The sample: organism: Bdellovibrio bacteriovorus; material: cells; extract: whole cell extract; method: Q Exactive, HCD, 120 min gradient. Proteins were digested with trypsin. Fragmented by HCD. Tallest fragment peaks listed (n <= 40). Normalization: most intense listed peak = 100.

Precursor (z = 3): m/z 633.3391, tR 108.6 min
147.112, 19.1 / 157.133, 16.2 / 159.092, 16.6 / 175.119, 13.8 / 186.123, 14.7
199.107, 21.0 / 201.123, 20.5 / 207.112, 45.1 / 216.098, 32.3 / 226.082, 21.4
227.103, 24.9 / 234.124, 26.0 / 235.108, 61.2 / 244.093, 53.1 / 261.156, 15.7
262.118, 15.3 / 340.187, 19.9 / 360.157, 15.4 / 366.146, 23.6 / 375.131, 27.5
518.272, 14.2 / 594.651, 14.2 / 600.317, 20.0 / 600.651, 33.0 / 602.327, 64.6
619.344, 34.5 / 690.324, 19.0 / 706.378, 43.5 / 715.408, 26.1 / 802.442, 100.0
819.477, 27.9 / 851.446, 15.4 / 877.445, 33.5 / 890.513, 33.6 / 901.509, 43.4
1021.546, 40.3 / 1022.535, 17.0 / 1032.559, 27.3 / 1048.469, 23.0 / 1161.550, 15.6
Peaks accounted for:
- y1+ +K, 147.112
- y2+ +N, 261.156
- y4+ +AW, 518.272
- y6+ +GD, 690.324
- y10+, 1048.469
- y11+ +L, 1161.550
- y15++, 851.446
- y16+++ +P, 600.317
- W immonium, 159.092
- y16+++ M+1, 600.651
Potential peptides:
1. VPELLK(cam)LGTAEGDAWNK | 35%
2. none of these | 65%